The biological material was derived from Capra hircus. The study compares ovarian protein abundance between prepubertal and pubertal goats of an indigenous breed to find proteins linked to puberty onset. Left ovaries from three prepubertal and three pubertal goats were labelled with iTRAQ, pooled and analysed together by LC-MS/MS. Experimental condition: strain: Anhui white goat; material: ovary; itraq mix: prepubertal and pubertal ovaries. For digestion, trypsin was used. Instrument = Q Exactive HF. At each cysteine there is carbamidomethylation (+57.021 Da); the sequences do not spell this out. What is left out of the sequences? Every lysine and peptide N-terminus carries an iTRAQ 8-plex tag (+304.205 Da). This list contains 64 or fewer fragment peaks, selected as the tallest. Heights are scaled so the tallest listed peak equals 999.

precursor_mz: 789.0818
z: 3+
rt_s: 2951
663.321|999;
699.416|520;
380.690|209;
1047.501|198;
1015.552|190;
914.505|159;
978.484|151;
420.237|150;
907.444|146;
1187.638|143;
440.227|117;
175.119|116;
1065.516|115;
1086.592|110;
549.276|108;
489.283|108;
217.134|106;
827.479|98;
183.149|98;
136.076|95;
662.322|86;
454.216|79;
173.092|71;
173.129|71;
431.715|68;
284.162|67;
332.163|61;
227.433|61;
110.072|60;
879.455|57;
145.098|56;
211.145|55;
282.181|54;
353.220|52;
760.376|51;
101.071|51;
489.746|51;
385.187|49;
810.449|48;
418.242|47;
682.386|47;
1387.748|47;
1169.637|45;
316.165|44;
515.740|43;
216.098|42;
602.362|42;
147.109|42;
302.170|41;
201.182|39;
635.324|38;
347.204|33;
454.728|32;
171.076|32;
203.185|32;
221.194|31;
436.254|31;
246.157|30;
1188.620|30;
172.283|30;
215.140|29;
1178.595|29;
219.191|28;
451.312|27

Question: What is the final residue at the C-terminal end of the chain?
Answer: The residue is arginine (R).

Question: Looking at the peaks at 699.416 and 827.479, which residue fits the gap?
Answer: The two peaks differ by 128.063; this matches glutamine (Q), residue mass 128.059.

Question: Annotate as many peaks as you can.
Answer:
- imm(Q), 101.07
- int TA-CO, 145.10
- int TA, 173.09
- y1, 175.12
- int PI-CO, 183.15
- int PI, 211.15
- int LT, 215.14
- int SQ, 216.10
- y2, 246.16
- int PIA, 282.18
- int SLT-H2O, 284.16
- int SLT, 302.17
- int PFA, 316.17
- y3, 347.20
- int PIAA, 353.22
- y4, 418.24
- b1, 420.24
- y5, 489.28
- b2, 549.28
- y6, 602.36
- a3, 635.32
- b3, 663.32
- y7-NH3, 682.39
- y7, 699.42
- b4, 760.38
- y8-NH3, 810.45
- y8, 827.48
- a5, 879.46
- b5, 907.44
- y9, 914.51
- b6, 978.48
- y10, 1015.55
- b7-H2O, 1047.50
- b7, 1065.52
- y11, 1086.59
- y12-H2O, 1169.64
- b8, 1178.60
- y12, 1187.64
- y14, 1387.75

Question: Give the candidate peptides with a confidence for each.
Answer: {"DENPFASLTATSQPIAATAR": "confident"}

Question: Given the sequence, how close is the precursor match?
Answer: A theoretical m/z of 789.0815 puts the error at +0.3 ppm.

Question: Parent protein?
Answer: Ubiquitin conjugation factor E4 (UBE4B, A0A8C2R529), residues 218 to 237.